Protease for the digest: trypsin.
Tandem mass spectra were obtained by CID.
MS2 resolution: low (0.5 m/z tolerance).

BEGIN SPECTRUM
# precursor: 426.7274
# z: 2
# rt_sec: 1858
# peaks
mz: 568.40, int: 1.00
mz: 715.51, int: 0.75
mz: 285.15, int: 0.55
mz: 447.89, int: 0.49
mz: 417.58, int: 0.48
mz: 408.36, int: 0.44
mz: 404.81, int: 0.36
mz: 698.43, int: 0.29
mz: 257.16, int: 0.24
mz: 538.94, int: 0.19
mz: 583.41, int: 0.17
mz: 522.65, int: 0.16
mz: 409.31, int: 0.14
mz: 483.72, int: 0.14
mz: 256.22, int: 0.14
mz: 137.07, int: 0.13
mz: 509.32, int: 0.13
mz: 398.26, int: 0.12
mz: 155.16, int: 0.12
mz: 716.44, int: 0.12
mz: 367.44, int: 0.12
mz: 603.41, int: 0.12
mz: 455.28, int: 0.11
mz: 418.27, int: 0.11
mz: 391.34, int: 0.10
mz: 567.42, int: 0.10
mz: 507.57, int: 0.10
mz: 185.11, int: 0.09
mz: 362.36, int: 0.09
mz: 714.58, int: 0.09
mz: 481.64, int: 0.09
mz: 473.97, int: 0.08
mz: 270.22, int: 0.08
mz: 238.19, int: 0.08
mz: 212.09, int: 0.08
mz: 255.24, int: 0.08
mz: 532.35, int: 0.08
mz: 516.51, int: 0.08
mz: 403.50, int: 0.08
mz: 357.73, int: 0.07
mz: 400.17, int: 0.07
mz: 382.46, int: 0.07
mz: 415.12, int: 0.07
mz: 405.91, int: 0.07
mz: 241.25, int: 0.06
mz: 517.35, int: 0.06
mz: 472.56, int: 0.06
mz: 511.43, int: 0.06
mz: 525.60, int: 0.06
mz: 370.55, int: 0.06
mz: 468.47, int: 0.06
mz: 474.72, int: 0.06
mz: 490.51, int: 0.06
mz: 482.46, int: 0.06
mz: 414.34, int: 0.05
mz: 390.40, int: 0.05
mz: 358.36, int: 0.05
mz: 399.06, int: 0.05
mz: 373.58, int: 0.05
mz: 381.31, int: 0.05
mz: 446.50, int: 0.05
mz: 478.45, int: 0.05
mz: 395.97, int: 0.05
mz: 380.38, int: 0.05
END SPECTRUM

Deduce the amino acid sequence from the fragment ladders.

The neutral mass is 851.440 Da for the 2+ precursor at m/z 426.7274.

y ions: C-terminus first, starting mass water plus a proton (19.018):
y? 155.16: +136.14 = an open gap
y? 270.22: +115.06 = D
y? 398.26: +128.04 = K/Q
y? 511.43: +113.17 = L/I
y? 568.40: +56.97 = G
y? 715.51: +147.11 = F
How far from the last y ion to MH+? 136.94 = H

Take a proton (1.007) as the start and read the b series from the N-terminus:
b2 285.15: +284.14 = a gap (could be F + H, or H + M(+15.99), or K/Q + R, in either order)
b4 455.28: +170.13 = a gap (could be A + V, or G + L/I, in either order)
b5 583.41: +128.13 = K/Q
b6 698.43: +115.02 = D
What remains between the final b ion and the whole peptide (MH+, less water)? 136.01 = an open gap

These singly charged ions give only part of the sequence: HFGL(K/Q)D[gap 136.14]. Any L could be I.

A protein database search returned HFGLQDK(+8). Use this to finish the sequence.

K(+8) accounts for the 136.14 gap (calc. 136.109).
Calculated mass 851.438 Da; observed 851.440 Da.

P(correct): 99%
Matched peaks:
155.16 y1+
256.22 y4++
257.16 a2+
270.22 y2+
285.15 b2+
381.31 y3-NH3+
398.26 y3+
417.58 precursor-H2O++
455.28 b4+
511.43 y4+
568.40 y5+
583.41 b5+
698.43 b6+
715.51 y6+
716.44 y6+ isotope